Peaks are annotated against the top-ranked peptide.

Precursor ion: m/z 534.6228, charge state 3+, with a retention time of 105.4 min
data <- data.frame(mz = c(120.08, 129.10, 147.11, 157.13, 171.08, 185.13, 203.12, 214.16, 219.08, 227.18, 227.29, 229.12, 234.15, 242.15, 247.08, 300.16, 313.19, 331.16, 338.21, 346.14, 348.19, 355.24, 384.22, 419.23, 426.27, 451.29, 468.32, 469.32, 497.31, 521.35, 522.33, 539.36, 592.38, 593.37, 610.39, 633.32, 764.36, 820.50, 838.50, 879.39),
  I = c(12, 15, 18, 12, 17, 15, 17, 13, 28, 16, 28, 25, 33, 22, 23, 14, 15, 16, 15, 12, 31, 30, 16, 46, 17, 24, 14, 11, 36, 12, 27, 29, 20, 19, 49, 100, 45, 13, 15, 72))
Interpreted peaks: 633.32 (y6), 879.39 (y8), 610.39 (b6), 419.23 (y4), 764.36 (y7), 234.15 (y2), 348.19 (y3), 355.24 (b3), 539.36 (b5), 219.08 (DM-CO internal), 522.33 (b5-NH3), 229.12 (ID internal), 451.29 (b4-NH3), 247.08 (DM internal), 242.15 (b2), 592.38 (b6-H2O), 593.37 (b6-NH3), 147.11 (y1), 331.16 (y3-NH3), 227.18 (LL internal), 338.21 (b3-NH3), 129.10 (y1-H2O), 185.13 (LA internal), 838.50 (b8), 300.16 (AID internal), 468.32 (b4), 820.50 (b8-H2O), 214.16 (a2), 521.35 (b5-H2O), 346.14 (DMV internal), 157.13 (LA-CO internal)
Candidate sequences:
1) QLLLAAIDMVDANSK (confidence 0.99)
Mods: none
Formula: C69H120N18O23S
Error: -1.8 ppm
Cleavages seen: 12 of 14
Residues whose order the peaks leave open: Q1-L2, V10-D11

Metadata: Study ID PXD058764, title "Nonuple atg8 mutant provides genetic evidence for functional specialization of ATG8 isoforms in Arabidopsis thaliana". Sample from Arabidopsis thaliana. Sample conditions: strain: Col-0; material: seedlings, 7-day-old; extract: streptavidin pull-down of biotinylated proteins, on-bead trypsin digest. Cleavage enzyme: trypsin. Spectra were recorded on Orbitrap Exploris 480 using HCD fragmentation.